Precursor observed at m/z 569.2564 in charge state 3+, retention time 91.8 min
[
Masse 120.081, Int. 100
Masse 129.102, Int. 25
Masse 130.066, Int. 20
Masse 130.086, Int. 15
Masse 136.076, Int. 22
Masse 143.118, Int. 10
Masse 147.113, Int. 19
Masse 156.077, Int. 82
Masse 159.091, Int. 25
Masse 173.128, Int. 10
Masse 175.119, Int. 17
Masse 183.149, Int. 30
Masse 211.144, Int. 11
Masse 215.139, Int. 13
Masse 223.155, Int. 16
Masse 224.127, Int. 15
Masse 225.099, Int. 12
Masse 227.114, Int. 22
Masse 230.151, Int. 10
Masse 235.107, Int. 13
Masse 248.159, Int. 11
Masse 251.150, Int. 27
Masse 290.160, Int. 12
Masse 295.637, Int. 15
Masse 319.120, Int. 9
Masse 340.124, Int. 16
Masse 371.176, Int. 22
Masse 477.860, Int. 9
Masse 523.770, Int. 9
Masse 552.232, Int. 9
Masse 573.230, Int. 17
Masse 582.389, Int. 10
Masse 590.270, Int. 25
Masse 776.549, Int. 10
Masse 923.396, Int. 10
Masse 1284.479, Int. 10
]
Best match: HLSHDFADPLC[Carbamidomethyl]WAH
How sure: probable
PTMs: carbamidomethylation on C11
Chemical formula: C77H104N22O21S
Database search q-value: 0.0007
Taxon: Proteus mirabilis
Termini: one end was not made by the enzyme
Fragment assignments: 120.081 imm F, 156.077 y1, 159.091 imm W, 183.149 internal-PL-CO, 211.144 internal-PL, 223.155 a2, 225.099 internal-SH, 227.114 y2, 251.150 b2, 295.637 b5++, 340.124 internal-SHD, 371.176 internal-PLC[Carbamidomethyl], 573.230 y4, 590.270 b5, 923.396 b8

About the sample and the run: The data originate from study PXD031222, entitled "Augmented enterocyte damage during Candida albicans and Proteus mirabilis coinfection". Species in the dataset: Candida albicans and Proteus mirabilis HI4320. Sample conditions: strain: HI4320; medium: KBM cell culture medium; treatment: none (unconditioned medium); time: 5 h. The proteins were cleaved with trypsin. Instrument = Q Exactive HF.